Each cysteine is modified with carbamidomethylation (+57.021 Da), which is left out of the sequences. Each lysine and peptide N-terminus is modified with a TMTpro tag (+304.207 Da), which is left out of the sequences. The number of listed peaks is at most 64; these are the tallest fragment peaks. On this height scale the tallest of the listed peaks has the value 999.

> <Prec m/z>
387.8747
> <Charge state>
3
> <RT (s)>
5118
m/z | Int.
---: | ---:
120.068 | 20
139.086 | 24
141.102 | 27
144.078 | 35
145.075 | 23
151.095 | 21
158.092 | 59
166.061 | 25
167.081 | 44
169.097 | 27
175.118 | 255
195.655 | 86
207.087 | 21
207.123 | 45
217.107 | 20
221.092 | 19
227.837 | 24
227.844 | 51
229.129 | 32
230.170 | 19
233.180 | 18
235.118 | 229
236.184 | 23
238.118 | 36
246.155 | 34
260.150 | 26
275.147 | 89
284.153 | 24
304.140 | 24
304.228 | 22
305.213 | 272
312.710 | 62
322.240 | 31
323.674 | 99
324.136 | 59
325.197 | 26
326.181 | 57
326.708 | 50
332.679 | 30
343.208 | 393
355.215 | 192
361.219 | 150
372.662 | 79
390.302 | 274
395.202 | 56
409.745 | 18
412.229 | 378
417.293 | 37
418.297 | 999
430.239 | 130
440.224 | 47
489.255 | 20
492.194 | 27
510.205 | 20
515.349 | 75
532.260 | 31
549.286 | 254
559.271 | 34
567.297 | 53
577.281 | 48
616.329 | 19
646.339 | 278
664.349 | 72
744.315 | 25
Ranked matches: {"IPHS[Phospho]PAR": "99%"}
Modifications: phosphorylation on S4
Calculated mass: 1160.6028 Da
Matched intensity: 78%
Measured neutral mass: 1160.602 Da
Residues whose order the peaks leave open: none
Peak labels: {"141.102": "PA-28 internal", "158.092": "y1-17", "169.097": "PA internal", "175.118": "y1", "207.123": "PH-28 internal", "229.129": "y2-17", "235.118": "PH internal", "246.155": "y2", "275.147": "y5-98(2+)", "305.213": "intact tag", "323.674": "y6-98(2+)", "324.136": "y5(2+)", "325.197": "y3-18", "326.181": "y3-17", "326.708": "b3(2+)", "343.208": "y3", "355.215": "p-98(3+)", "361.219": "b4-98(2+)", "372.662": "y6(2+)", "390.302": "a1", "409.745": "b5-98(2+)", "412.229": "y4-98", "418.297": "b1", "492.194": "y4-18", "510.205": "y4", "515.349": "b2", "549.286": "y5-98", "646.339": "y6-98", "744.315": "y6"}

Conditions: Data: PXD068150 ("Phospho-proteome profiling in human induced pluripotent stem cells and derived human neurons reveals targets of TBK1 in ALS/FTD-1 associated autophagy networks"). The biological material was derived from Homo sapiens. Recorded for this sample: method: TMTpro 18-plex, Orbitrap HCD MS2. Protein cleavage by trypsin. Fragmentation type: HCD.